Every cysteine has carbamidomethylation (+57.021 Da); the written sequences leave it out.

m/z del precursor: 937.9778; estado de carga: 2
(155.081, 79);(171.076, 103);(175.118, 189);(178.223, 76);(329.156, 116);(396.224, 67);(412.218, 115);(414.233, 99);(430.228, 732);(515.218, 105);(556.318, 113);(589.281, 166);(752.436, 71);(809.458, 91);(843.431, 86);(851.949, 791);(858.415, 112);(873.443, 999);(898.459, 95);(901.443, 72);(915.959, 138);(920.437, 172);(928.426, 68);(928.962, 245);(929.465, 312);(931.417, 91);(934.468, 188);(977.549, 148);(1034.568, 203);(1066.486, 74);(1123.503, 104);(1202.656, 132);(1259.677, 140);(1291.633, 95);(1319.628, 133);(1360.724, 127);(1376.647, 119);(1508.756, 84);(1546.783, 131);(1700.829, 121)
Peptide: GDRGETGPAGPAGPVGPVGAR, 99%
Formula: C78H127N27O27; Calculated monoisotopic mass: 1873.9395 Da; Cleavages seen: 12 of 20; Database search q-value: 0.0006; Protein's organism: Homo sapiens; Measured neutral mass: 1873.941 Da; Stretches of unproven order: G1-D2, G4-E5, P8-A9, P11-A12, P14-V15, P17-A20
Explained peaks:
- int(GP), 155.081
- y1, 175.118
- b3, 329.156
- b5, 515.218
- y6, 556.318
- y8, 752.436
- y9, 809.458
- y19-NH3++, 843.431
- y19++, 851.949
- precursor-H2O++, 928.962
- precursor-NH3++, 929.465
- y11, 977.549
- y12, 1034.568
- b12, 1066.486
- b13, 1123.503
- y14, 1202.656
- y15, 1259.677
- a15, 1291.633
- b15, 1319.628
- y16, 1360.724
- b16, 1376.647
- y18, 1546.783
- b20, 1700.829

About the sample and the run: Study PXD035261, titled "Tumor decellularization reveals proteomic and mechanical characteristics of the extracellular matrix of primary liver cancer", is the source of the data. Sample: Homo sapiens. Proteins were proteolysed with trypsin. Precursors were fragmented using HCD; instrument: Orbitrap Fusion Lumos.